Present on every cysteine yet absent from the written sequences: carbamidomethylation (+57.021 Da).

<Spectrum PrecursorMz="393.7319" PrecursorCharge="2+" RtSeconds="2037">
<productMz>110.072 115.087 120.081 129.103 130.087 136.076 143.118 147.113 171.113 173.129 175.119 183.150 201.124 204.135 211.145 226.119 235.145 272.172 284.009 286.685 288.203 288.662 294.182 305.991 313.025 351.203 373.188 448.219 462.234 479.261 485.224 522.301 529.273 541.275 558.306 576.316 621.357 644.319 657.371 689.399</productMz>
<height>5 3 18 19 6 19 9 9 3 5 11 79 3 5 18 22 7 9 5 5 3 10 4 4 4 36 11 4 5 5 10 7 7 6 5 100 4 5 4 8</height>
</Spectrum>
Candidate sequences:
1) PLPQFGK (confidence 99%)
Molecular formula: C38H59N9O9; Calculated mass: 785.4436 Da; Mass error: +7.2 ppm; Matched intensity: 70%; Source protein: Creatine kinase S-type, mitochondrial (CKMT2, P17540); Position in protein: 412-418; Protein's organism: Homo sapiens; Precursor neutral mass: 785.449 Da; Residues the ladder does not order: none
Peak identities: 147.113 y(1), 204.135 y(2), 351.203 y(3), 479.261 y(4), 576.316 y(5), 288.662 y(5) 2+, 689.399 y(6), 211.145 b(2), 129.103 y(1)-H2O, 130.087 y(1)-NH3, 462.234 y(4)-NH3, 183.150 a(2), 226.119 PQ internal, 373.188 PQF internal, 120.081 imm. F

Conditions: Sampled organism(s): Homo sapiens. Note that fragmentation was by HCD.